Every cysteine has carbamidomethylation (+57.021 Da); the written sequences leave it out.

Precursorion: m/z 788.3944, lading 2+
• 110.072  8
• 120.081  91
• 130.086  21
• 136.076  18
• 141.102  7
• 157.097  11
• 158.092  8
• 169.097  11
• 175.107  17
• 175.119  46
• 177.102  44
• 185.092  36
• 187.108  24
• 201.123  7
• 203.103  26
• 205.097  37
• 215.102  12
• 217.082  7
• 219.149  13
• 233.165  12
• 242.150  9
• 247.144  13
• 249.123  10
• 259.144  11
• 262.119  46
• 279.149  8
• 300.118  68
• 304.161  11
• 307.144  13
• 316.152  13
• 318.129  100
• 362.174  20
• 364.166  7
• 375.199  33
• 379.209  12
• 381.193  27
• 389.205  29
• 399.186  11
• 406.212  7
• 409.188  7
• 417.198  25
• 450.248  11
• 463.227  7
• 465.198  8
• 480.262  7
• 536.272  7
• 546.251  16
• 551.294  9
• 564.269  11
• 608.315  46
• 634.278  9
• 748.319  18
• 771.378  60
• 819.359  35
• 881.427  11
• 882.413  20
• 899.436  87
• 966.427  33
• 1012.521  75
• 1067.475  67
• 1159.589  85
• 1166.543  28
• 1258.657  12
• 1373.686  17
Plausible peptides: {"TTDVFIQYGTAGFR": "high"}
Modifications: none
Formula: C72H106N18O22
Monoisotopic mass: 1574.7729 Da
Matched intensity: 71%
Cleavages seen: 11 of 13
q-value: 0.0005
From protein: Phosphoacetylglucosamine mutase (LOC118270446, A0A9R0EXN3)
Species: Spodoptera frugiperda
Precursor neutral mass: 1574.774 Da
Order not shown by the fragments: G12-F13
Fragment annotation: b3+ = 318.129; Imm-F = 120.081; y8+ = 899.436; y10+ = 1159.589; y9+ = 1012.521; b3-H2O+ = 300.118; y7+ = 771.378; y6+ = 608.315; y1+ = 175.119; internal GF-CO = 177.102; internal GF = 205.097; b2-H2O+ = 185.092; a4+ = 389.205; b2+ = 203.103; b4+ = 417.198; internal DV-CO = 187.108; internal DVF = 362.174; y8-NH3+ = 882.413; Imm-Y = 136.076; a2+ = 175.107; y12+ = 1373.686; b5-H2O+ = 546.251; internal VF = 247.144; internal VF-CO = 219.149; internal TDV = 316.152; y11+ = 1258.657; y3+ = 379.209; internal DV = 215.102; y8-H2O+ = 881.427; b5+ = 564.269; y4+ = 450.248; b4-H2O+ = 399.186; y5+ = 551.294; internal IQ = 242.150; y1-NH3+ = 158.092; a5+ = 536.272; internal TD = 217.082

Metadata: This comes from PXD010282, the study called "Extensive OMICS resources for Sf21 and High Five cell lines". The study covers Spodoptera frugiperda and Trichoplusia ni. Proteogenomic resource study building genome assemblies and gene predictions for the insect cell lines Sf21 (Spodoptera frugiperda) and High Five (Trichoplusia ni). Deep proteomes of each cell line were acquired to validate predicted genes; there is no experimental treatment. Conditions of this sample: strain: Sf21; material: cells; extract: tryptic peptides, high pH reversed-phase prefractionated; method: MaxQuant Andromeda peak list, HCD FTMS. Peptides were generated by digestion with trypsin. Fragments with a clear isotope pattern were recalculated as singly charged ions.